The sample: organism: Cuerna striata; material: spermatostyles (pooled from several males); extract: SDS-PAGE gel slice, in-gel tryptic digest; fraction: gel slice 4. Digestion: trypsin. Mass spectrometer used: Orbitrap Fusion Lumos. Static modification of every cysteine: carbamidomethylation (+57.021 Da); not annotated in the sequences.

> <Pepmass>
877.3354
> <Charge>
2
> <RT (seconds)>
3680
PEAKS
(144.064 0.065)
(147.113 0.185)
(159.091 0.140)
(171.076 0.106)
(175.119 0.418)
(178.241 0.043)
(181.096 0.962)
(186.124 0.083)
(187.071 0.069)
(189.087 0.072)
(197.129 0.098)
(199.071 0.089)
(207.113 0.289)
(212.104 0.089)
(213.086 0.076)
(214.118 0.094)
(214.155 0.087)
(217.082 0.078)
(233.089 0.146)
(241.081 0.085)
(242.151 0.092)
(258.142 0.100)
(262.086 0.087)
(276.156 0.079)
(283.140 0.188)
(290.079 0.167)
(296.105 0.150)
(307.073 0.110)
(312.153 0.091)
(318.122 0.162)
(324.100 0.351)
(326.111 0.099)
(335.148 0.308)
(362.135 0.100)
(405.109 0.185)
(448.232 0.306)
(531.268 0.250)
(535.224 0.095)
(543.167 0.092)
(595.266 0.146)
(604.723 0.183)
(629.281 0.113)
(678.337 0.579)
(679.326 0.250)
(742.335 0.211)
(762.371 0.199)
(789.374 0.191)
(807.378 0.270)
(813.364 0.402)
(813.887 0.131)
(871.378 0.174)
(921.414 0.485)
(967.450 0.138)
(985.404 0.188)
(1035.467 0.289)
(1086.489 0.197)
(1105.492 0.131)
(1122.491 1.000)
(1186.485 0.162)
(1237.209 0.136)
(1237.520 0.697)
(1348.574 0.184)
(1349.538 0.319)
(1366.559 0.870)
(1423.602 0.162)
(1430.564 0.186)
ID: YCEDSNNEFM(+15.99)LCR
Conf.: 99%
Modified residues: oxidation on M10 | Molecular formula: C70H104N20O27S3 | Theoretical neutral mass: 1752.6542 Da | Matched intensity: 46% | Backbone bonds with an ion: 8 of 12 | Protein match: NADH dehydrogenase [ubiquinone] 1 alpha subcomplex subunit 8 (g.12718, A0A1B6FYM2) | Protein positions: 37-49 | Measured neutral mass: 1752.656 Da
Peak annotations:
y1	175.119
y2	335.148
y3	448.232
y4	595.266
y5	742.335
y6	871.378
y9	1186.485
y11	1430.564
b2	324.100
y2-NH3	318.122
y4-CH4SO	531.268
y5-CH4SO	678.337
y6-CH4SO	807.378
y8-CH4SO	1035.467
y9-CH4SO	1122.491
y10-CH4SO	1237.520
y11-CH4SO	1366.559
a2	296.105